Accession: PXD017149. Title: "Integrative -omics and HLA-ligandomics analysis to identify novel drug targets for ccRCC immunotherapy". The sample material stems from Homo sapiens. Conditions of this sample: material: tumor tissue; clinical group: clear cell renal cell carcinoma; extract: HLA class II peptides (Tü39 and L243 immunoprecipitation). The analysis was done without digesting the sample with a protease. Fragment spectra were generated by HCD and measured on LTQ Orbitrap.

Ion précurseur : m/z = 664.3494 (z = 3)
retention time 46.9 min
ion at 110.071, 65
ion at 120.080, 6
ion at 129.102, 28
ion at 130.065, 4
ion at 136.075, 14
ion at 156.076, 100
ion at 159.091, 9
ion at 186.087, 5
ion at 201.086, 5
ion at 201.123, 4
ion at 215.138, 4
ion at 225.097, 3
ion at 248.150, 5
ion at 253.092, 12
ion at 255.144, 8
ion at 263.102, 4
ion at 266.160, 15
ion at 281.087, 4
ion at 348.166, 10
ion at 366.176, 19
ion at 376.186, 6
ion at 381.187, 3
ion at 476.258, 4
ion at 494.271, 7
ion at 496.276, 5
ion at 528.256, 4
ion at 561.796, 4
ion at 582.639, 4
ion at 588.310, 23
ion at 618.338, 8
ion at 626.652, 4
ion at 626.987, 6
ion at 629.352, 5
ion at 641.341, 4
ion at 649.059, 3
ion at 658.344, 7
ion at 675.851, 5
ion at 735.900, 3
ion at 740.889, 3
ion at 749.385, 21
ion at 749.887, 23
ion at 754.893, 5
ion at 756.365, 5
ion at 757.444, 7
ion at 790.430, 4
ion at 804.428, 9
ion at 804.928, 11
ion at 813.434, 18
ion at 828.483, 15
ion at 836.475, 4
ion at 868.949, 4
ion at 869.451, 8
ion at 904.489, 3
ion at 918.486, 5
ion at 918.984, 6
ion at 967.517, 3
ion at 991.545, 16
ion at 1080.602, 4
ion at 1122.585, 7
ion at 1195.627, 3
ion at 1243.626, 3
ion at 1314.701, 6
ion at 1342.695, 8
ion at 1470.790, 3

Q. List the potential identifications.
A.
* LDHKFDLMYAKRAFVH - confident

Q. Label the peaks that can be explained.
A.
imm(H)	110.071
imm(F)	120.080
imm(Y)	136.075
y1	156.076
a2	201.123
internal DH-CO	225.097
internal DH	253.092
y2	255.144
internal FD	263.102
internal HK	266.160
b3-H2O	348.166
b3	366.176
internal FDL	376.186
internal DHK	381.187
b4-H2O	476.258
b4	494.271
y8(2+)	496.276
internal DHKF	528.256
y9(2+)	561.796
y14(3+)	588.310
y10(2+)	618.338
y15(3+)	626.652
y15(3+)+i	626.987
y5	629.352
b5	641.341
parent-H2O(3+)	658.344
y11(2+)	675.851
y12(2+)	749.385
y12(2+)+i	749.887
b6	756.365
y6	757.444
y13-H2O(2+)	804.428
y13-H2O(2+)+i	804.928
y13(2+)	813.434
y7	828.483
b14(2+)	868.949
b7	869.451
b15(2+)	918.486
b15(2+)+i	918.984
y8	991.545
y9	1122.585